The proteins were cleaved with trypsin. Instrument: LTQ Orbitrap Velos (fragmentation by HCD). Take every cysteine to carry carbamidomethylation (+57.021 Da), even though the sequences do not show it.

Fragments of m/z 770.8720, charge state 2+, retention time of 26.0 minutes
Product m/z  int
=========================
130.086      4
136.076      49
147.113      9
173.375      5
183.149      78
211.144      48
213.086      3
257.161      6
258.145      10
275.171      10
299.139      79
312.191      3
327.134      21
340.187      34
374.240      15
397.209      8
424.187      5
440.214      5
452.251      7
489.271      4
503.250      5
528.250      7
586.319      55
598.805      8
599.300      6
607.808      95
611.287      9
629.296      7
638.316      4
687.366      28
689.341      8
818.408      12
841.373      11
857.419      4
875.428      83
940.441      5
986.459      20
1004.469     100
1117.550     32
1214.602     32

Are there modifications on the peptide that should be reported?
Negative.

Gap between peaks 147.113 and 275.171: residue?
The interval measures 128.058 and matches glutamine (Q), residue mass 128.059.

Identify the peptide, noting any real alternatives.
{"YYPLEGMTPDVQK": 0.99}

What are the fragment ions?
{"130.086": "y1-NH3", "136.076": "Y immonium", "147.113": "y1", "183.149": "int PL-CO", "211.144": "int PL", "213.086": "int PD", "257.161": "y2-H2O", "258.145": "y2-NH3", "275.171": "y2", "299.139": "a2", "327.134": "b2", "340.187": "int PLE", "374.240": "y3", "397.209": "int PLEG", "424.187": "b3", "440.214": "int PDVQ", "489.271": "y4", "503.250": "int YPLE", "528.250": "int PLEGM", "586.319": "y5", "598.805": "y11-H2O++", "599.300": "y11-NH3++", "607.808": "y11++", "629.296": "int PLEGMT", "687.366": "y6", "689.341": "y12++", "818.408": "y7", "857.419": "y8-H2O", "875.428": "y8", "986.459": "y9-H2O", "1004.469": "y9", "1117.550": "y10", "1214.602": "y11"}

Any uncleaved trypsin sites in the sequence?
Missed cleavages: none.

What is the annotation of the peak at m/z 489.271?
m/z 489.271 = y4; the last 4 residues (DVQK), charge 1+.